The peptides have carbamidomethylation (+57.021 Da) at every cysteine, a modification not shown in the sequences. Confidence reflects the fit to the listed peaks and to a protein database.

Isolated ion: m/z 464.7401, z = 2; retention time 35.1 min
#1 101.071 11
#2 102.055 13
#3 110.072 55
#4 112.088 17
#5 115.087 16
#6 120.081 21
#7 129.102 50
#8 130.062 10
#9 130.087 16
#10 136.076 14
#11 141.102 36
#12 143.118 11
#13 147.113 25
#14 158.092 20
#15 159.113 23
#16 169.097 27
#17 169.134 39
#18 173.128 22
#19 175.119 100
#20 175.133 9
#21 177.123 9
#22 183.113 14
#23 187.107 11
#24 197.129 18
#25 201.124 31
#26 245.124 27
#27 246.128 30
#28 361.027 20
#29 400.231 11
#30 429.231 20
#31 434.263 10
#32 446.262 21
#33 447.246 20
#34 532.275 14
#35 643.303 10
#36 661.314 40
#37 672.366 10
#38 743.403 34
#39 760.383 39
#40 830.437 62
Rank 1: APVEELDR
Conf.: confident, 99%
Modifications: none; Calculated monoisotopic mass: 927.4662 Da; Matched intensity: 32%; Backbone bonds with an ion: 4 of 7; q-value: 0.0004; Protein match: Kalirin (Kalrn, A2CG49); Position in protein: 222-229; Measured neutral mass: 927.466 Da
Fragment assignments: [(102.055, "E immonium"), (112.088, "R-17 immonium"), (141.102, "a2"), (158.092, "y1-17"), (169.097, "b2"), (175.119, "y1"), (532.275, "y4"), (643.303, "y5-18"), (661.314, "y5"), (760.383, "y6")]

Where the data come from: The specimen is from Mus musculus. The peptides come from proteins digested with trypsin. Tandem mass spectra were obtained on Q Exactive.